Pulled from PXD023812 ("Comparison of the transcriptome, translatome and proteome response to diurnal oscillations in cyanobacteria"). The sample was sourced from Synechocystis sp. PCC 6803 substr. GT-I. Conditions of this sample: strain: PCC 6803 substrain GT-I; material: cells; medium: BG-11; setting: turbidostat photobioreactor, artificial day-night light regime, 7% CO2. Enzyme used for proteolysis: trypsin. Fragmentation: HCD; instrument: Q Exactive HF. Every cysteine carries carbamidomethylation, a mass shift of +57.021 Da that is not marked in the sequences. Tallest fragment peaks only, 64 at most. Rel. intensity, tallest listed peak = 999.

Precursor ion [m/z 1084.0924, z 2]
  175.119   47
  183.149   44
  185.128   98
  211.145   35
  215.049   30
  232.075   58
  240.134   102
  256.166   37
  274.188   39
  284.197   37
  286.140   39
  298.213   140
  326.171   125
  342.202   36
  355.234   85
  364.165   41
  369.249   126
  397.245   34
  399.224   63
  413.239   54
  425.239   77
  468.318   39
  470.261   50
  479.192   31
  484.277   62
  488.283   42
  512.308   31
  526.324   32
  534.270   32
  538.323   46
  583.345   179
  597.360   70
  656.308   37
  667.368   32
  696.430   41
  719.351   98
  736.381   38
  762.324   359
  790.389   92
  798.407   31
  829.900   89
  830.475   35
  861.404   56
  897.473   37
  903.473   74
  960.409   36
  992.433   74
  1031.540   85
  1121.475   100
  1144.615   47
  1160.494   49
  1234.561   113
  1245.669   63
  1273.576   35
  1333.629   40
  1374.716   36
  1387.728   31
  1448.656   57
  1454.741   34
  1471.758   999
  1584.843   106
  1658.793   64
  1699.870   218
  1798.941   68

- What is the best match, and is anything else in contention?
  LALAVDLPETLQLAGQMEVR
Assignment confidence: firm, 99%
Also possible: nothing close

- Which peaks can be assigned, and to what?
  [(175.119, "y1"), (274.188, "y2"), (534.270, "y4"), (719.351, "y6"), (790.389, "y7"), (903.473, "y8"), (1031.540, "y9"), (1144.615, "y10"), (1245.669, "y11"), (1374.716, "y12"), (1471.758, "y13"), (736.381, "y13++"), (1584.843, "y14"), (1699.870, "y15"), (1798.941, "y16"), (185.128, "b2"), (298.213, "b3"), (369.249, "b4"), (468.318, "b5"), (583.345, "b6"), (696.430, "b7"), (1454.741, "y13-NH3"), (183.149, "internal LP-CO"), (211.145, "internal LP"), (256.166, "internal ALA"), (284.197, "internal LAV"), (286.140, "internal AVD"), (326.171, "internal DLP"), (355.234, "internal LQL"), (399.224, "internal LAVD"), (425.239, "internal VDLP")]